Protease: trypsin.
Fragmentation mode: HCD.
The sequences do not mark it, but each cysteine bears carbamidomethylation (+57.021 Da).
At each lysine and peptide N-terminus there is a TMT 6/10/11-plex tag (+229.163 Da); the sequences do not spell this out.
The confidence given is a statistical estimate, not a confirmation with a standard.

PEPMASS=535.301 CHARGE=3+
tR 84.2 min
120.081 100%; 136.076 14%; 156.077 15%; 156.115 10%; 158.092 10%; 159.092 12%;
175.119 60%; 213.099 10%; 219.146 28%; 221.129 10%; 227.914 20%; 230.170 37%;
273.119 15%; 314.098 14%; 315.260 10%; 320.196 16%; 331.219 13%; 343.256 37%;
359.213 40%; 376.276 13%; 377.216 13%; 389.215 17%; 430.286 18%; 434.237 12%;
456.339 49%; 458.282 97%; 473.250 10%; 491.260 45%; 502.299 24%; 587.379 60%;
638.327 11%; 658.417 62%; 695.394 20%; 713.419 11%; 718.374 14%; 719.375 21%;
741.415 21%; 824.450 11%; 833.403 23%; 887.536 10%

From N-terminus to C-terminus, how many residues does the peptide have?
12 residues in total.

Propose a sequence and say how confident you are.
ILMAIDSELVDR
Assignment confidence: confident

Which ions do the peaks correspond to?
m/z 158.092: y1-NH3
m/z 175.119: y1
m/z 230.170: intact tag
m/z 273.119: y2-NH3
m/z 315.260: a1
m/z 343.256: b1
m/z 389.215: y3
m/z 456.339: b2
m/z 502.299: y4
m/z 587.379: b3
m/z 658.417: b4
m/z 718.374: y6
m/z 833.403: y7

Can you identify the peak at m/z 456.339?
m/z 456.339 = b2; the first 2 residues (IL), charge 1+.

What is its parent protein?
Exportin-T (XPOT, O43592), residues 145 to 156.

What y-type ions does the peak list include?
y1, y3, y4, y6 and y7.